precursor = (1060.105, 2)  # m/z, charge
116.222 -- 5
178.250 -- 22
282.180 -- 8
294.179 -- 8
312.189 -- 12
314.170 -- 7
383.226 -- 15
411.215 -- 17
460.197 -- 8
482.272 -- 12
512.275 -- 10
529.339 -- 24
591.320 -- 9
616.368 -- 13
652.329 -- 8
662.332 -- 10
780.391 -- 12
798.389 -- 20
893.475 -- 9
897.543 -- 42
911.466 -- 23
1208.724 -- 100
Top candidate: TPLAEASQIPTIPALSPLTAK (90%)
Formula: C96H163N23O30
Intensity explained: 79%
Bond coverage: 8 of 20
Measured neutral mass: 2118.195 Da
Cleavage: one end was not made by the enzyme
Residues the ladder does not order: T1-L3, A6-Q8, P10-I12, P13-L15, P17-K21
Assigned peaks: 282.18 = internal PLA, 294.18 = b(3)-H2O, 312.19 = b(3), 314.17 = internal LAE, 383.23 = b(4), 512.28 = b(5), 529.34 = y(5), 616.37 = y(6), 652.33 = b(7)-H2O, 780.39 = b(8)-H2O, 798.39 = b(8), 893.48 = b(9)-H2O, 897.54 = y(9), 911.47 = b(9), 1208.72 = y(12)

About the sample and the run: Experimental condition: organism: Saccharomyces cerevisiae. Cleaved with trypsin. The data were collected using HCD fragmentation.